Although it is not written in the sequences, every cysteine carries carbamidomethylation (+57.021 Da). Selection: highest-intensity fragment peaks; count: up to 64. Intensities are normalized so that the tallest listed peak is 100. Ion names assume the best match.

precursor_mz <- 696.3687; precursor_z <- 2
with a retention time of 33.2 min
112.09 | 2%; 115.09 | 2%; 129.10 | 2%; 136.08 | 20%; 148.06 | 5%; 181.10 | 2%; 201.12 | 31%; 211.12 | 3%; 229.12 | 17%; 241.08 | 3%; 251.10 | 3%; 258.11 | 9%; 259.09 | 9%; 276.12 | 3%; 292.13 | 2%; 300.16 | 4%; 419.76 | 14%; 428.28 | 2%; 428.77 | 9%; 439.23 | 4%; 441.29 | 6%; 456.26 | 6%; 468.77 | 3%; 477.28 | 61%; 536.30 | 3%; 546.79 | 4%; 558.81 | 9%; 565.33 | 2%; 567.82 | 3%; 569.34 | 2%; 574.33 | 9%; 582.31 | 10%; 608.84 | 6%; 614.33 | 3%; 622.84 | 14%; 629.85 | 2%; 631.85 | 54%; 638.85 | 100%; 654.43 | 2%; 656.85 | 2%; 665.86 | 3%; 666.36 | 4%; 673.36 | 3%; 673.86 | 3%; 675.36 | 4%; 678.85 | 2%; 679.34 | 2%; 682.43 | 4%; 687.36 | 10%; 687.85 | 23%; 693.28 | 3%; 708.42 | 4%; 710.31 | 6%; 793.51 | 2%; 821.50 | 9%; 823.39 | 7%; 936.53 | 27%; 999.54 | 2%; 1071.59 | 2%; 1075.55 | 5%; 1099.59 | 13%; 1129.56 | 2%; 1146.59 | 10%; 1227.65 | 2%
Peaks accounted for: 148.06 y1 +E | 276.12 y2 +Q | 710.31 y5 +RDY | 823.39 y6 +L | 546.79 y8^2 +RL | 582.31 y9^2 +A | 638.85 y10^2 +L | 229.12 b2 +DL | 300.16 b3 +A | 456.26 b4 +R | 569.34 b5 +L | 682.43 b6 +L | 419.76 b7^2 +R | 477.28 b8^2 +D | 558.81 b9^2 +Y | 622.84 b10^2 +Q | 258.11 y2-H2O | 259.09 y2-NH3 | 693.28 y5-NH3 | 1075.55 y8-NH3 | 1146.59 y9-NH3 | 629.85 y10-H2O^2 | 439.23 b4-NH3 | 821.50 b7-NH3 | 936.53 b8-NH3 | 468.77 b8-NH3^2 | 1099.59 b9-NH3 | 1227.65 b10-NH3 | 614.33 b10-NH3^2 | 201.12 a2 | 654.43 a6 | 687.36 p-H2O^2 | 687.85 p-NH3^2 | 292.13 internal YQ | 112.09 R-NH3 immonium | 136.08 Y immonium
Peptide call: DLARLLRDYQE, 0.99
Modifications: none
Mass error: +1.7 ppm
Share of listed intensity explained: 76%
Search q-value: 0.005
Observed mass: 1390.723 Da

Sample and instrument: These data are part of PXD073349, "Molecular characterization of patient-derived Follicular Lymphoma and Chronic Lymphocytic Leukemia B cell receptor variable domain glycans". Organism of origin: Homo sapiens. Experimental condition: material: B cell receptor immunoglobulin (gel band); isotype: IgM. Proteins were digested with Glu-C. MS used: Orbitrap Exploris 480.